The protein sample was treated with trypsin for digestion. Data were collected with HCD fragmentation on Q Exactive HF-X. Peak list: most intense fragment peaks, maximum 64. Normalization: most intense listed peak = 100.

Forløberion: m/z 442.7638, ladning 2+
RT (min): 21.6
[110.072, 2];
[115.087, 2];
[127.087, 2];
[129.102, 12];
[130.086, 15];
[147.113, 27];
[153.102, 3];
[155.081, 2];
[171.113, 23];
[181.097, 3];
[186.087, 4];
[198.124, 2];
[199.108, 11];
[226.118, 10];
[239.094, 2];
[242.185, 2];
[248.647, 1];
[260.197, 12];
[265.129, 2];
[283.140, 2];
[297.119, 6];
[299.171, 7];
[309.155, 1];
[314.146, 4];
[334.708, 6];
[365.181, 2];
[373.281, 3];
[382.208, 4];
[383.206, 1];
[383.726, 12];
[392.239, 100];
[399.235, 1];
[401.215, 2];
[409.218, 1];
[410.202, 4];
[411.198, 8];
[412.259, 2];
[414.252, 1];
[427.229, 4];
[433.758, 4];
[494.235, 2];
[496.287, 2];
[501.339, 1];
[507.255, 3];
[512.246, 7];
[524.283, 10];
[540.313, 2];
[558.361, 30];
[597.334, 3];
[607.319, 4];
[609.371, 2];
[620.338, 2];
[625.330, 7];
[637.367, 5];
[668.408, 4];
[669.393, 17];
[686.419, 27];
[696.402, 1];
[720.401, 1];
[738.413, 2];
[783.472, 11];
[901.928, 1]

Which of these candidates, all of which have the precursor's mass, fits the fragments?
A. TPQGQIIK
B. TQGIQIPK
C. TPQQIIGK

A - TPQGQIIK. Count of matched b and y ions: 12 for A, 4 for B and 7 for C.

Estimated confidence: very strong, 99%
Annotation:
y1-H2O	129.102
y1-NH3	130.086
y1	147.113
a2	171.113
b2-H2O	181.097
internal QG	186.087
internal PQ-CO	198.124
b2	199.108
internal PQ	226.118
y2-H2O	242.185
y2	260.197
internal PQG	283.140
a3	299.171
b3-H2O	309.155
internal QGQ	314.146
y3	373.281
y7-NH3²⁺	383.726
y7²⁺	392.239
internal PQGQ	411.198
internal GQII	412.259
internal QGQI	427.229
precursor-H2O²⁺	433.758
b5-H2O	494.235
y4	501.339
b5	512.246
internal PQGQI	524.283
y5	558.361
a6	597.334
b6-H2O	607.319
b6	625.330
internal PQGQII	637.367
y6-NH3	669.393
y6	686.419
b7-H2O	720.401
b7	738.413
y7	783.472